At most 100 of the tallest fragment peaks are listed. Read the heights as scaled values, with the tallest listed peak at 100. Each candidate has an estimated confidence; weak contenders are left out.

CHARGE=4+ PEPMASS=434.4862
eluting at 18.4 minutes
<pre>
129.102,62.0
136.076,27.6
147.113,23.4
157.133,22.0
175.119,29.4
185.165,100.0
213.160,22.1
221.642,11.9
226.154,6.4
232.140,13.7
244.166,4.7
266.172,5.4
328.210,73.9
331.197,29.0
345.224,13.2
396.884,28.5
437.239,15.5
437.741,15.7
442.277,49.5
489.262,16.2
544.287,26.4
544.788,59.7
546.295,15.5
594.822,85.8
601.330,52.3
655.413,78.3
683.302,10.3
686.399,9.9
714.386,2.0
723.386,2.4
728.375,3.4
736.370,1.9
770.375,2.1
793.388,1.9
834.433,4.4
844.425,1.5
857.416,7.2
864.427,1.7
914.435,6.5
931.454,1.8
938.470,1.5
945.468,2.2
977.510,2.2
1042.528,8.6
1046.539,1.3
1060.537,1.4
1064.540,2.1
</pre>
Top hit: LAEHERVAASTQPLGR, fairly confident
Modified residues: none
Calculated monoisotopic mass: 1733.9173 Da
Precursor mass error: -0.9 ppm
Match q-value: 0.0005
Protein match: RING finger protein 214 (RNF214, Q8ND24)
Residues: 604-619
Taxon: Homo sapiens
Precursor neutral mass: 1733.916 Da
Order taken from the database: L1-R6, V7-A9, T11-Q12
Explained peaks: y4 = 442.277, y1 = 175.119, a2 = 157.133, b9++ = 489.262, y2 = 232.140, y3 = 345.224, y4++ = 221.642, b9 = 977.510, b10 = 1064.540, b6 = 736.370, b10-H2O = 1046.539

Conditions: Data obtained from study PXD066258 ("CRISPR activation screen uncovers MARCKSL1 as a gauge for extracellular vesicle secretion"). Species sampled: Homo sapiens. The peptides result from digestion with trypsin. The fragmentation method was HCD.